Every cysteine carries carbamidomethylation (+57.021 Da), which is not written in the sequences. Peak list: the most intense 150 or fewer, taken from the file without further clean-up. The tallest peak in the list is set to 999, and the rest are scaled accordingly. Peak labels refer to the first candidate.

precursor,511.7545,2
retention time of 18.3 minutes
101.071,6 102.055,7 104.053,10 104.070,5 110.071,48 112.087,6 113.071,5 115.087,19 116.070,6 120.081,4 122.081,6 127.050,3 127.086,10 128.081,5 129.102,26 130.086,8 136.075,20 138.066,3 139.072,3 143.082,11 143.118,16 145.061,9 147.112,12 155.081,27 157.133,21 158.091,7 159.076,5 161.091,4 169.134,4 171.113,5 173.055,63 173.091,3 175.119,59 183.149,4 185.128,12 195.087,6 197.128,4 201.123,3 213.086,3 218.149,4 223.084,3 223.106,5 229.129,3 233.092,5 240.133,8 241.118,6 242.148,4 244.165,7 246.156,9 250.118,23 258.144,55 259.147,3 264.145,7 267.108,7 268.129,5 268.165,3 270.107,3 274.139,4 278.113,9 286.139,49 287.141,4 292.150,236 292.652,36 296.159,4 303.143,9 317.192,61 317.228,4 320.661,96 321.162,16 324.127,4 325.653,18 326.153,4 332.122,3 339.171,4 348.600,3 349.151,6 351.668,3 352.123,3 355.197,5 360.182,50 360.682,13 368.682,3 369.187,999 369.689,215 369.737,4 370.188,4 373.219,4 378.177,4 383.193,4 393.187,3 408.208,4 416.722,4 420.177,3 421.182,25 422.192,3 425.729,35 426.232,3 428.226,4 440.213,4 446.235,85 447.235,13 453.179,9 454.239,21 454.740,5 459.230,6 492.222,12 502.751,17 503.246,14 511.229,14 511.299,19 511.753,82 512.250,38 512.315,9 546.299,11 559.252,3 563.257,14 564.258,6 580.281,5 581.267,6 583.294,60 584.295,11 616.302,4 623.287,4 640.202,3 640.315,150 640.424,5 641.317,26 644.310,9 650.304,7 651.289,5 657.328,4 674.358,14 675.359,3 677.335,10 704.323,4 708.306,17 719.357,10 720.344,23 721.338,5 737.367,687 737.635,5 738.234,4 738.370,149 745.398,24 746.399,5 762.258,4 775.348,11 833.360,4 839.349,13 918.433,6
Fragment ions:
175.119 → y(1)+ +R
246.156 → y(2)+ +A
317.192 → y(3)+ +A
446.235 → y(4)+ +E
583.294 → y(5)+ +H
292.150 → y(5)++
640.315 → y(6)+ +G
320.661 → y(6)++
737.367 → y(7)+ +P
369.187 → y(7)++
425.729 → y(8)++ +L
454.239 → y(9)++ +G
173.055 → b(2)+ +DG
286.139 → b(3)+ +L
383.193 → b(4)+ +P
440.213 → b(5)+ +G
158.091 → y(1)-NH3+
229.129 → y(2)-NH3+
428.226 → y(4)-H2O+
623.287 → y(6)-NH3+
719.357 → y(7)-H2O+
720.344 → y(7)-NH3+
360.182 → y(7)-H2O++
416.722 → y(8)-H2O++
268.129 → b(3)-H2O+
145.061 → a(2)+
258.144 → a(3)+
355.197 → a(4)+
502.751 → p-H2O++
511.753 → p++
115.087 → int(AA-CO)
127.086 → int(PG-CO)
143.082 → int(AA)
143.118 → int(GL-CO)
155.081 → int(PG)
171.113 → int(GL)
195.087 → int(GH)
267.108 → int(HE)
268.165 → int(GLP)
324.127 → int(GHE)
421.182 → int(PGHE)
492.222 → int(PGHEA)
563.257 → int(PGHEAA)
102.055 → imm. E
110.071 → imm. H
112.087 → imm. R-NH3
259.147 → a(3)+ 13C
287.141 → b(3)+ 13C
292.652 → y(5)++ 13C
321.162 → y(6)++ 13C
360.682 → y(7)-H2O++ 13C
369.689 → y(7)++ 13C
370.188 → y(7)++ 13C2
426.232 → y(8)++ 13C
447.235 → y(4)+ 13C
454.740 → y(9)++ 13C
564.258 → int(PGHEAA) 13C
584.295 → y(5)+ 13C
641.317 → y(6)+ 13C
738.370 → y(7)+ 13C
Candidate peptides:
1. DGLPGHEAAR, secure
Elemental formula: C42H67N15O15
Monoisotopic mass: 1021.4941 Da
Error: +0.3 ppm
Explained intensity: 85%
Organism: Marchantia polymorpha

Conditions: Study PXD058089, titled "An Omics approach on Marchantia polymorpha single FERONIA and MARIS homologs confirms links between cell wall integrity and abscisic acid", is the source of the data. The specimen is from Marchantia polymorpha. Recorded for this sample: run type: fraction series; material: thallus with rhizoids; pooled conditions: Tak-1, Tak-2, Mpfer-1, Mpmri-1; extract: strong cation exchange fractionation; fraction: SCX fraction 6. Proteins were digested with trypsin. Acquisition: HCD on Q Exactive Plus.